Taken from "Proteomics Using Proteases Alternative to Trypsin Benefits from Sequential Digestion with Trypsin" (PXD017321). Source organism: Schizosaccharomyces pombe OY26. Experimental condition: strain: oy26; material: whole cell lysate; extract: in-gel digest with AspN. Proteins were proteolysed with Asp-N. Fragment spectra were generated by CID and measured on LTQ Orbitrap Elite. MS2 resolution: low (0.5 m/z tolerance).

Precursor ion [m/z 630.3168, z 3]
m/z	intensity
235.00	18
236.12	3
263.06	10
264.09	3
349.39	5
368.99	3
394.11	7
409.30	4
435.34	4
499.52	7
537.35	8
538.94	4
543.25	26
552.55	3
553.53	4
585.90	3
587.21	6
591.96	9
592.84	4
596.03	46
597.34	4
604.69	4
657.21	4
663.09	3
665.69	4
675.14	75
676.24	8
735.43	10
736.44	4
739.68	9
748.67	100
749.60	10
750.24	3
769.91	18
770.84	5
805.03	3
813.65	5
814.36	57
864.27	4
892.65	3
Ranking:
- DFMFSAPTKEPTKHPR - 0.99
Modifications: none; Molecular formula: C85H129N23O24S; Monoisotopic mass: 1887.9302 Da; Intensity explained: 75%; Backbone bonds with an ion: 8 of 15; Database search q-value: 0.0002
Peak annotations: 235.00: a2, 263.06: b2, 394.11: b3, 409.30: y3, 537.35: y4, 543.25: y14(3+), 591.96: y15(3+), 596.03: y10(2+), 675.14: y12(2+), 735.43: y6, 736.44: y6 13C, 739.68: y13-H2O(2+), 748.67: y13(2+), 814.36: y14(2+)